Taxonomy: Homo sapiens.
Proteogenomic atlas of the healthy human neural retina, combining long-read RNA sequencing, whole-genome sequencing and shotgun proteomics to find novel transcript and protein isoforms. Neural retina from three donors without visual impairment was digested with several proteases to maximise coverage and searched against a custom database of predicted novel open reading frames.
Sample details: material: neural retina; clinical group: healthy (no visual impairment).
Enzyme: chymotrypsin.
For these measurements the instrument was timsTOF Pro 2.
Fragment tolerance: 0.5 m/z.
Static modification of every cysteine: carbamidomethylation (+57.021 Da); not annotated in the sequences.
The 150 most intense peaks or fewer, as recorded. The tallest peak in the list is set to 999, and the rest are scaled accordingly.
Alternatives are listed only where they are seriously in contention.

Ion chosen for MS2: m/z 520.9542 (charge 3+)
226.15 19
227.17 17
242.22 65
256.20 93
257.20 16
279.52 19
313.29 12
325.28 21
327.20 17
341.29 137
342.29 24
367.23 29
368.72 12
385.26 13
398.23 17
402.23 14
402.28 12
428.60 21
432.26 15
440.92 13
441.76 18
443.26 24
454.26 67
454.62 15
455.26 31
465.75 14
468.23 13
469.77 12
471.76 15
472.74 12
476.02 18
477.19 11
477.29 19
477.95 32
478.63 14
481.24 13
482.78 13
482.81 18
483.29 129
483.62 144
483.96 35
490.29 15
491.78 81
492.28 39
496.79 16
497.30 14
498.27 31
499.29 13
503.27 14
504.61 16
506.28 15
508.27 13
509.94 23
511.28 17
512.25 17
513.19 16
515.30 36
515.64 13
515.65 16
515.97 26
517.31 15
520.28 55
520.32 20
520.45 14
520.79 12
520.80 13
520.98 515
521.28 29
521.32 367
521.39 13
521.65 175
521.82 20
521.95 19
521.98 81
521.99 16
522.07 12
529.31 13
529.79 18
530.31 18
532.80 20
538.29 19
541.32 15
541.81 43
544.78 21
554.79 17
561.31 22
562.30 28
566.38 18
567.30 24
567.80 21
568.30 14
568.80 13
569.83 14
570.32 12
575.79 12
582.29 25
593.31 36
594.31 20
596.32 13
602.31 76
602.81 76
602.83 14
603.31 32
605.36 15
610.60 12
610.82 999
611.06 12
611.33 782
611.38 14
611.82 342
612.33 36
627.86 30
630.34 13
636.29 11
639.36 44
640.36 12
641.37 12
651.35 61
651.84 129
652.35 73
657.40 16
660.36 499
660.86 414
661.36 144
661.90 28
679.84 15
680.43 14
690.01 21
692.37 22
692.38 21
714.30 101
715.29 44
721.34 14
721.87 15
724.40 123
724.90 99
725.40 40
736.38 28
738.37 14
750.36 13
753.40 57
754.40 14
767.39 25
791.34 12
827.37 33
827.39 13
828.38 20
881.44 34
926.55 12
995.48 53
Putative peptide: IKVPQNQNGKSKGY
Match confidence: almost certain
Modifications: none
Formula: C68H113N21O21
Calculated monoisotopic mass: 1559.8420 Da
Mass error: -0.8 ppm
Share of listed intensity explained: 29%
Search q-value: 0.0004
From protein: Nucleolin (NCL, P19338)
Protein positions: 512-525
Species: Homo sapiens
Measured neutral mass: 1559.841 Da
Order not fixed by the main ion series: K12-Y14
Peak annotations: y11(2+) at 610.82 | y12(2+) at 660.36 | y13(3+) at 483.62 | b3 at 341.29 | y13(2+) at 724.40 | y4 at 454.26 | b2 at 242.22 | y7 at 753.40 | y9 at 995.48 | y6 at 639.36 | y8 at 881.44 | y9(2+) at 498.27 | y3 at 367.23 | y10(2+) at 562.30 | y5 at 582.29 | y7 13C at 754.40 | y6 13C at 640.36